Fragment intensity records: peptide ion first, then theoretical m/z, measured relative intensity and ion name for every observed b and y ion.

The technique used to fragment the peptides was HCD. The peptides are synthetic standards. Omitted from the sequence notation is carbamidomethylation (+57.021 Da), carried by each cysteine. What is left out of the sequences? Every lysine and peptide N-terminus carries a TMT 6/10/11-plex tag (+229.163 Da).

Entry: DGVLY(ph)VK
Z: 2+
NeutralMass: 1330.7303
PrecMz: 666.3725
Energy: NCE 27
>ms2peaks
987.548 / 470 y6
956.469 / 230 b6
857.401 / 100 b5
831.458 / 380 y4
718.374 / 170 y3
614.371 / 230 b4
501.287 / 490 b3
475.344 / 130 y2
402.219 / 130 b2
376.276 / 460 y1
345.197 / 999 b1

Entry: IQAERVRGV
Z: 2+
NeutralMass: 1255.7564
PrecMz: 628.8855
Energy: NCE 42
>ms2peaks
926.562 / 120 b6
914.517 / 240 y8
827.494 / 110 b5
786.458 / 250 y7
671.393 / 649 b4
586.378 / 460 y5
570.346 / 340 b8++
542.350 / 909 b3
541.835 / 559 b7++
471.313 / 669 b2
430.277 / 260 y4
414.250 / 140 b5++
343.254 / 999 b1
331.209 / 320 y3

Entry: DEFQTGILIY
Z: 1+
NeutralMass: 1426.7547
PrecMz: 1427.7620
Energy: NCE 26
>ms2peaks
1246.688 / 999 b9
1133.604 / 989 b8
1020.520 / 909 b7
907.436 / 300 b6
850.414 / 240 b5
749.367 / 270 b4
621.308 / 100 b3
474.240 / 60 b2
345.197 / 40 b1

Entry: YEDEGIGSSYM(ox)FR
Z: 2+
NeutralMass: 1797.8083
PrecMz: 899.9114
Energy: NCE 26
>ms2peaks
1162.520 / 400 y10
936.451 / 200 b6
766.346 / 400 b4
637.303 / 999 b3
522.276 / 200 b2
393.234 / 200 b1

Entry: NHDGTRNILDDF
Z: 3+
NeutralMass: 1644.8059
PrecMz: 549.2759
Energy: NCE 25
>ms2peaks
1050.521 / 20 y9
740.871 / 999 b11++
683.357 / 500 b10++
625.844 / 410 b9++
596.299 / 30 b3
569.302 / 260 b8++
512.760 / 30 b7++
509.224 / 20 y4
481.272 / 30 b2
455.738 / 20 b6++
396.140 / 40 y3
327.164 / 20 b4++
298.653 / 90 b3++
281.113 / 240 y2
241.140 / 40 b2++
166.086 / 360 y1

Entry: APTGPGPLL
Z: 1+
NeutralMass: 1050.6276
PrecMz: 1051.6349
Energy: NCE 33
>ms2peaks
920.540 / 250 b8
807.456 / 30 b7
751.435 / 999 y8
710.403 / 340 b6
654.382 / 90 y7
653.382 / 50 b5
556.329 / 639 b4
553.334 / 460 y6
499.308 / 390 b3
496.313 / 579 y5
399.260 / 60 y4
398.260 / 90 b2
342.239 / 180 y3
301.207 / 709 b1
245.186 / 10 y2

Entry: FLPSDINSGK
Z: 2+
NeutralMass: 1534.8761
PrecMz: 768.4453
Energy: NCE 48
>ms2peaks
1046.568 / 20 y8
949.515 / 10 y7
789.434 / 70 b5
747.456 / 40 y5
634.372 / 70 y4
520.329 / 100 y3
490.323 / 180 b2
433.297 / 100 y2
377.239 / 999 b1
376.276 / 80 y1

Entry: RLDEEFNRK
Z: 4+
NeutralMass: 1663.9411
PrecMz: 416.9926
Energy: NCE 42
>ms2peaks
872.468 / 30 b5
743.425 / 10 b4
640.346 / 40 y8++
614.382 / 30 b3
583.804 / 40 y7++
567.293 / 80 b7++
526.290 / 80 y6++
510.272 / 50 b6++
499.355 / 20 b2
461.769 / 90 y5++
436.737 / 300 b5++
430.565 / 20 b8+++
397.248 / 160 y4++
386.271 / 70 b1
376.276 / 310 y1
372.216 / 250 b4++
323.714 / 60 y3++
307.695 / 999 b3++
266.692 / 30 y2++
250.181 / 20 b2++
193.639 / 220 b1++

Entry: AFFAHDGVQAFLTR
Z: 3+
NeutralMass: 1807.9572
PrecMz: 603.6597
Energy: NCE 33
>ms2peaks
1143.591 / 20 y10
1006.532 / 330 y9
918.467 / 10 b6
891.505 / 370 y8
834.483 / 90 y7
803.440 / 30 b5
754.886 / 10 y13++
735.415 / 460 y6
710.864 / 30 b11++
666.381 / 999 b4
637.330 / 130 b10++
607.817 / 20 y11++
607.356 / 330 y5
601.811 / 200 b9++
595.344 / 400 b3
572.299 / 170 y10++
537.782 / 180 b8++
536.319 / 160 y4
488.248 / 679 b7++
459.737 / 749 b6++
448.276 / 180 b2
402.224 / 290 b5++
389.251 / 80 y3
301.207 / 60 b1
276.167 / 60 y2
175.119 / 150 y1

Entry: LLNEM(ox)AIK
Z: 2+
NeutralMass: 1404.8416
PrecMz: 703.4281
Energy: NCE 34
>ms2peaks
1063.602 / 90 y7
1030.580 / 100 b7
950.518 / 110 y6
917.496 / 110 b6
846.459 / 80 b5
836.475 / 40 y5
707.432 / 90 y4
699.424 / 420 b4
570.381 / 300 b3
560.397 / 340 y3
489.360 / 280 y2
456.338 / 519 b2
376.276 / 879 y1
343.254 / 999 b1